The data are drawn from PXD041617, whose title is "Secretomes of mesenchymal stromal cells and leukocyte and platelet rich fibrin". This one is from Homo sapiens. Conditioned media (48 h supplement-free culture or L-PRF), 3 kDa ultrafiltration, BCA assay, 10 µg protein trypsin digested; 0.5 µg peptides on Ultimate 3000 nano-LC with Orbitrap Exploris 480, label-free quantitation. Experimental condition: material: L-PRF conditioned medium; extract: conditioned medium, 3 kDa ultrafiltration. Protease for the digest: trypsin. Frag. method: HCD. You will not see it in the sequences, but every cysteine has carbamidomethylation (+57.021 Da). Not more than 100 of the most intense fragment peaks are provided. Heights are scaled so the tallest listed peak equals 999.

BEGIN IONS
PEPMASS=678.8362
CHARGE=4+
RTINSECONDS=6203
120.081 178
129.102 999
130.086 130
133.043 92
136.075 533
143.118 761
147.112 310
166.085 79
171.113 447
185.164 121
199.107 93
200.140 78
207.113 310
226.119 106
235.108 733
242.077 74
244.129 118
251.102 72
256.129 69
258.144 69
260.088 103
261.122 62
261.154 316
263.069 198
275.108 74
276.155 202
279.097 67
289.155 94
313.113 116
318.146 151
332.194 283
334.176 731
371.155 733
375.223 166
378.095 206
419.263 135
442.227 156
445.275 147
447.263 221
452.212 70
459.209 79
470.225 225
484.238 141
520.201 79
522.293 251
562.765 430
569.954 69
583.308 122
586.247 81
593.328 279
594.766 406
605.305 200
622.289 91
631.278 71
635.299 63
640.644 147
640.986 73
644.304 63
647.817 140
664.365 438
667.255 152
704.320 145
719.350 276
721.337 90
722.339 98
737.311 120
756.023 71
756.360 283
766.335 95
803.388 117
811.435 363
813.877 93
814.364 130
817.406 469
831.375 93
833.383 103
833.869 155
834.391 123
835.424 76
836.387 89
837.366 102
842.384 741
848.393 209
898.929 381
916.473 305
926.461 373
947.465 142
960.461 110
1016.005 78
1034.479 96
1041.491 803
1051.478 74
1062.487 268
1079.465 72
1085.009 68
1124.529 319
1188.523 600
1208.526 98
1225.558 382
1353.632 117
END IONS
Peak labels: 147.112 is y1+ | 261.154 is y2+ | 332.194 is y3+ | 445.275 is y4+ | 605.305 is y5+ | 719.350 is y6+ | 848.393 is y7+ | 947.465 is y8+ | 1062.487 is y9+ | 1225.558 is y10+ | 1353.632 is y11+ | 756.360 is y13++ | 813.877 is y14++ | 842.384 is y15++ | 898.929 is y16++ | 1034.479 is y19++ | 1085.009 is y20++ | 756.023 is y21+++ | 235.108 is b2+ | 334.176 is b3+ | 447.263 is b4+ | 817.406 is b8+ | 916.473 is b9+ | 129.102 is y1-H2O+ | 130.086 is y1-NH3+ | 244.129 is y2-NH3+ | 831.375 is y7-NH3+ | 1208.526 is y10-NH3+ | 704.320 is y12-NH3++ | 833.383 is y15-H2O++ | 833.869 is y15-NH3++ | 1124.529 is y21-H2O++ | 207.113 is a2+ | 419.263 is a4+ | 143.118 is AV-CO internal | 171.113 is AV internal | 199.107 is PT internal | 200.140 is AK internal | 242.077 is GDS-H2O internal | 251.102 is YD-CO internal | 256.129 is PTG internal | 260.088 is GDS internal | 279.097 is YD internal | 371.155 is PTGD internal | 470.225 is PTGDV internal | 583.308 is PTGDVI internal | 133.043 is imm C(cam) | 136.075 is imm Y
Hits:
1. YAVLPTGDVIGDSAKYDVENCLANK | 99%
PTMs: only the fixed ones
Calculated monoisotopic mass: 2711.3112 Da
Bonds covered: 21 of 24
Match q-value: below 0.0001
Protein: Alpha-2-macroglobulin (A2M, P01023)
Species: Homo sapiens
Termini: one end was not made by the enzyme